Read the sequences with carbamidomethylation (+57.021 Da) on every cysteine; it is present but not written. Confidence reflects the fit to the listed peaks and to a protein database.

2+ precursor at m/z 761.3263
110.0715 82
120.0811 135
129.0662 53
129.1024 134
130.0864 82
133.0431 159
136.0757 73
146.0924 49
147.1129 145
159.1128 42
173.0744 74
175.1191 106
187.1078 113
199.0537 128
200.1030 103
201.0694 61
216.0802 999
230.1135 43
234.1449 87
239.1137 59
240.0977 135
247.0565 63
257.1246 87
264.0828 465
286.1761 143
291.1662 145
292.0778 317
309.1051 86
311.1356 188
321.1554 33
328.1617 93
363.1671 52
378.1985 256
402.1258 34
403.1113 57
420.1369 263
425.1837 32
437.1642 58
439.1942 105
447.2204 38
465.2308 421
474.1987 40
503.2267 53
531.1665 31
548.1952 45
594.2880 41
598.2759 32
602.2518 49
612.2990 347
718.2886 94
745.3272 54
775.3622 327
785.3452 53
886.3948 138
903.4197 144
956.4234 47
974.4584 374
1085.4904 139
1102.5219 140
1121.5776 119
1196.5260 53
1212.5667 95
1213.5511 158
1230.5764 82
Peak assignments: 147.1129 is y1 | 234.1449 is y2 | 291.1662 is y3 | 378.1985 is y4 | 465.2308 is y5 | 612.2990 is y6 | 775.3622 is y7 | 903.4197 is y8 | 974.4584 is y9 | 1102.5219 is y10 | 1230.5764 is y11 | 292.0778 is b2 | 420.1369 is b3 | 548.1952 is b4 | 129.1024 is y1-H2O | 130.0864 is y1-NH3 | 447.2204 is y5-H2O | 594.2880 is y6-H2O | 886.3948 is y8-NH3 | 1085.4904 is y10-NH3 | 1212.5667 is y11-H2O | 1213.5511 is y11-NH3 | 402.1258 is b3-H2O | 403.1113 is b3-NH3 | 531.1665 is b4-NH3 | 133.0431 is a1 | 264.0828 is a2 | 200.1030 is int(QA) | 257.1246 is int(QQ) | 328.1617 is int(QQA) | 363.1671 is int(AQY) | 439.1942 is int(QYF) | 120.0811 is F immonium | 136.0757 is Y immonium
Top hit: CMQQAQYFSSGSK [almost certain, 99%]
Formula: C63H96N18O22S2 | Mass error: -0.5 ppm | Explained intensity: 63% | Bond coverage: 11 of 12 | Measured neutral mass: 1520.638 Da | Order not shown by the fragments: C1-M2

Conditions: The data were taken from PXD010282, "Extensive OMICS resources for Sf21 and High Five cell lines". Species in the dataset: Spodoptera frugiperda and Trichoplusia ni. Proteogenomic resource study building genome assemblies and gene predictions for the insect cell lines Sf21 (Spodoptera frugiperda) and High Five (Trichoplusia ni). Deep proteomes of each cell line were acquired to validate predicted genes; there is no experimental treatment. Recorded for this sample: strain: Sf21; material: cells; extract: tryptic peptides, high pH reversed-phase prefractionated; method: MaxQuant Andromeda peak list, HCD FTMS. The proteins were cleaved with trypsin. These are deconvoluted peaks, so an ion of higher charge, the precursor included, can appear at its 1+ m/z.